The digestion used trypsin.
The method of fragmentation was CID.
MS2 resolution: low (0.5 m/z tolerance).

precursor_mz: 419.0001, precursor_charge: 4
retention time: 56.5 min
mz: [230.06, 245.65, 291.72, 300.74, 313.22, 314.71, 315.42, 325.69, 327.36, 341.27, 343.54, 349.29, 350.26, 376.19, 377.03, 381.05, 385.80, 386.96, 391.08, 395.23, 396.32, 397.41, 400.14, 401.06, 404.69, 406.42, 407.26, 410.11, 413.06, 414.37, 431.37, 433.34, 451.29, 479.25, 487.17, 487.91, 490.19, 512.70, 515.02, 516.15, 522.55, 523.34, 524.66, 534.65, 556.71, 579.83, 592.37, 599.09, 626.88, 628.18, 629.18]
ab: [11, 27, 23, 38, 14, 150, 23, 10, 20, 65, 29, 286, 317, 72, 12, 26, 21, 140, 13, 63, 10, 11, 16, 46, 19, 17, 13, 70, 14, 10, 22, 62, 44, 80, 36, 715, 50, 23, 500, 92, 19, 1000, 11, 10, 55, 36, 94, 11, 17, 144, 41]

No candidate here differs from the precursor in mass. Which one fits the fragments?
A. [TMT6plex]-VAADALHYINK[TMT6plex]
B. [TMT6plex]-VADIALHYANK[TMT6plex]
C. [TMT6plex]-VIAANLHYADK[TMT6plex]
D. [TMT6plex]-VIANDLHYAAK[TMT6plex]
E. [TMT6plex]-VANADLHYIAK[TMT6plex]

B

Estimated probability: 0.99
Matched peaks:
* 376.19 = y1
* 490.19 = y2
* 487.91 = y6++
* 523.34 = y7++
* 349.29 = y7+++
* 579.83 = y8++
* 386.96 = y8+++
* 515.02 = b3
* 628.18 = b4
* 314.71 = b4++
* 350.26 = b5++
* 556.71 = b8++
* 592.37 = b9++
* 487.17 = a3
* 377.03 = y1 13C
* 516.15 = b3 13C
* 629.18 = b4 13C